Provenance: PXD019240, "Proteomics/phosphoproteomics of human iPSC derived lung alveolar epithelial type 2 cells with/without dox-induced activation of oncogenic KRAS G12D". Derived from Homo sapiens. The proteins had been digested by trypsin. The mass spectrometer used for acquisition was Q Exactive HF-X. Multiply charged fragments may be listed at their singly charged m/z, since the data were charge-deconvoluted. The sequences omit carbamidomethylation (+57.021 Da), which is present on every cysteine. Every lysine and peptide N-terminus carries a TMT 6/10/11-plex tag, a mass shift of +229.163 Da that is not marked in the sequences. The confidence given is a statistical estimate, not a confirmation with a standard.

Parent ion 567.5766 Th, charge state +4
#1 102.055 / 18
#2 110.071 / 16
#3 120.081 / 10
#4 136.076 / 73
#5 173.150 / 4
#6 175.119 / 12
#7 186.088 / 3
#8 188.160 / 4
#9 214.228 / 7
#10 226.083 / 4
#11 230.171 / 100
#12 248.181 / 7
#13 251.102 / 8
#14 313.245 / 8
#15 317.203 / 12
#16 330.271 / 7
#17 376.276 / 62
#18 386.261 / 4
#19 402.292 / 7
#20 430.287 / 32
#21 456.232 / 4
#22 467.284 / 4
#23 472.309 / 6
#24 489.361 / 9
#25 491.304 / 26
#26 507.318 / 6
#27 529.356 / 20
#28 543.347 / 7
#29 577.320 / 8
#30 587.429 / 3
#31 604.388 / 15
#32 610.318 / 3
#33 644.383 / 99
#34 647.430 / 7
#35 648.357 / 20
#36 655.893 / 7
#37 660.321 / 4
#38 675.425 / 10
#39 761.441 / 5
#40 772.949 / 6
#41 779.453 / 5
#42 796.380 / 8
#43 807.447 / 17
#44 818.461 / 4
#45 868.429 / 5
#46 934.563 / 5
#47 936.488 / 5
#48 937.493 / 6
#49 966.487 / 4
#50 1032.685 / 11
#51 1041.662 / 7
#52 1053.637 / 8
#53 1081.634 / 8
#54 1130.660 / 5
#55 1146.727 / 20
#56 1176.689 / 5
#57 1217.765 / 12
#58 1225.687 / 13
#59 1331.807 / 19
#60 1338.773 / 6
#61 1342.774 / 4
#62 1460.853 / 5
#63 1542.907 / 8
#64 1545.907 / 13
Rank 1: SLVDYENANKALDK
Estimated confidence: almost certain
PTMs: only the fixed ones; Explained intensity: 67%; Backbone bonds with an ion: 13 of 13; From protein: Sorting nexin-6 (SNX6, Q9UNH7); Protein positions: 316-329; Organism: Homo sapiens
Labelled peaks: {"376.276": "y1", "491.304": "y2", "604.388": "y3", "675.425": "y4", "1032.685": "y5", "1146.727": "y6", "1217.765": "y7", "1331.807": "y8", "1460.853": "y9", "317.203": "b1", "430.287": "b2", "529.356": "b3", "644.383": "b4", "807.447": "b5", "936.488": "b6", "402.292": "a2", "779.453": "a5", "186.088": "internal NA", "472.309": "internal NK", "543.347": "internal ANK", "102.055": "immonium E", "136.076": "immonium Y", "230.171": "intact tag"}